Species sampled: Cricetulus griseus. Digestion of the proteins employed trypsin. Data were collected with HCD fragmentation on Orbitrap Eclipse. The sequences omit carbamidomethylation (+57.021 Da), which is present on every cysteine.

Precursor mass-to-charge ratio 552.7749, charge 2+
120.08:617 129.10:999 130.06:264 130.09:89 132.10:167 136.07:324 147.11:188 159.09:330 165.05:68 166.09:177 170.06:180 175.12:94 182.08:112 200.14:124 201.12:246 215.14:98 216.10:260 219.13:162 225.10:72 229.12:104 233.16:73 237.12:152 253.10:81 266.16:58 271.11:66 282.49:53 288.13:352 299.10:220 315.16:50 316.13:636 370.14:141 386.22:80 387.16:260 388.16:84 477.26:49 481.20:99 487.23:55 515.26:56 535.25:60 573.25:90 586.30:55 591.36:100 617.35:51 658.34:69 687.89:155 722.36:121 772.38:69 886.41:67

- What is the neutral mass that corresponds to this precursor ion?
  1103.535 Da, i.e. (m/z − 1.00728) × 2.

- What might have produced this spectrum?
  {"AKWEAWNSL": "confident, 99%"}

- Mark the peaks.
  132.10 -> y1, 219.13 -> y2, 200.14 -> b2, 386.22 -> b3, 515.26 -> b4, 586.30 -> b5, 772.38 -> b6, 886.41 -> b7, 487.23 -> b8^2, 201.12 -> y2-H2O, 315.16 -> y3-H2O, 159.09 -> imm. W

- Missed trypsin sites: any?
  Missed cleavages: 1; C-terminal to K2.